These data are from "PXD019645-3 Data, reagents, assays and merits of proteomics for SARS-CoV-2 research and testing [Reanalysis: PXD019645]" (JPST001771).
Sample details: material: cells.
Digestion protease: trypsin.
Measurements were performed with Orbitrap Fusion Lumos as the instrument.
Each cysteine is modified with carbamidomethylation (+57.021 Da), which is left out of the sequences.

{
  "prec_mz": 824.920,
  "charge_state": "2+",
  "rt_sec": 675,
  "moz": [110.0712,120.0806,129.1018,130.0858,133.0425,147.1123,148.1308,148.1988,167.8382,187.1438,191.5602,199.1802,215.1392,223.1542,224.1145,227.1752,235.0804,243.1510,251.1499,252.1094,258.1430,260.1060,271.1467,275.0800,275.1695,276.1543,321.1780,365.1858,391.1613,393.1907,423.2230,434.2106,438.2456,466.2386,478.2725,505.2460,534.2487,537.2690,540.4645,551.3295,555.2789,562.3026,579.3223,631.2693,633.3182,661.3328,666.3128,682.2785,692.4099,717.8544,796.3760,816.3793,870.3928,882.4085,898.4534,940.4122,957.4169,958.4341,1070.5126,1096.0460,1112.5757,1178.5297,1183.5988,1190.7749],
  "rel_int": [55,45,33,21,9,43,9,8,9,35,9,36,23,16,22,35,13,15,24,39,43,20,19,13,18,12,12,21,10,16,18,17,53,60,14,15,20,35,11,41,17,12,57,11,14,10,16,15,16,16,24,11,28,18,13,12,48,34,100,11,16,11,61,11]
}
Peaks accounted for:
y1 +K	147.1123
y2 +E	276.1543
y3 +F	423.2230
y4 +N	537.2690
y5 +E	666.3128
y7 +GF	870.3928
y8 +S	957.4169
y9 +I	1070.5126
y10 +L	1183.5988
y12++ +NH	717.8544
b2 +TL	215.1392
b4 +NH	466.2386
b5 +L	579.3223
b6 +I	692.4099
b10	1112.5757
y1-H2O	129.1018
y1-NH3	130.0858
y2-H2O	258.1430
y8-NH3	940.4122
b5-NH3	562.3026
a2	187.1438
a4	438.2456
a5	551.3295
int. LI-CO	199.1802
int. HL-CO	223.1542
int. NH-CO	224.1145
int. LI	227.1752
int. HL	251.1499
int. NH	252.1094
int. FEN	391.1613
int. LNHL	478.2725
H immonium	110.0712
F immonium	120.0806
Best candidate: TLNHLISGFENFEK
Certainty: 99%
Formula: C75H113N19O23
Monoisotopic mass: 1647.8257 Da
Share of listed intensity explained: 71%
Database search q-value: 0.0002
Precursor neutral mass: 1647.825 Da